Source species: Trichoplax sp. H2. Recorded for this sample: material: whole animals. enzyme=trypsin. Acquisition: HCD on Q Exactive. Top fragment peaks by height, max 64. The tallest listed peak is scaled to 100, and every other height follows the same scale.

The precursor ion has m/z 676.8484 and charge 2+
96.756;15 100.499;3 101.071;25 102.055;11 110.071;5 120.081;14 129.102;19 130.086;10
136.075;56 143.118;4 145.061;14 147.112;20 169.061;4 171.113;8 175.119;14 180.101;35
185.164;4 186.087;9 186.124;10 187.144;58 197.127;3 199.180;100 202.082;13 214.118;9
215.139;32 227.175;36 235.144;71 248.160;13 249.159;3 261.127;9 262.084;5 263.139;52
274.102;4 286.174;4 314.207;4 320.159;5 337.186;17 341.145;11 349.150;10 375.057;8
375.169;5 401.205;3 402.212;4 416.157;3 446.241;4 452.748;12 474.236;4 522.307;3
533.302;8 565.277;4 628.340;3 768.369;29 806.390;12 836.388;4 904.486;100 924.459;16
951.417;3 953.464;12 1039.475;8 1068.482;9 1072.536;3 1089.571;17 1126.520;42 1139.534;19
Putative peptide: LLSDGVGC(+57.02)QYLK
Posterior probability: 90%
Mods: carbamidomethylation on C8 | Molecular formula: C59H97N15O19S | Explained intensity: 34% | Bond coverage: 5 of 11 | Protein match: Ribosomal protein L10e/L16 domain-containing protein (TRIADDRAFT_63086, B3RMZ0)
Fragment matches:
| m/z | ion |
|---|---|
| 199.180 | a2 |
| 136.075 | imm(Y) |
| 1126.520 | y10 |
| 227.175 | b2 |
| 768.369 | y6 |
| 101.071 | imm(Q) |
| 147.112 | y1 |
| 129.102 | y1-H2O |
| 924.459 | y8 |
| 130.086 | y1-NH3 |
| 214.118 | internal GVG |
| 314.207 | b3 |
Further peaks fit a co-eluting peptide: TLADFSADSSAIR (2+, m/z 677.33): y1 175.119, b2 215.139, b3 286.174, b4 401.205, y5 533.302, y9 953.464, y11 1139.534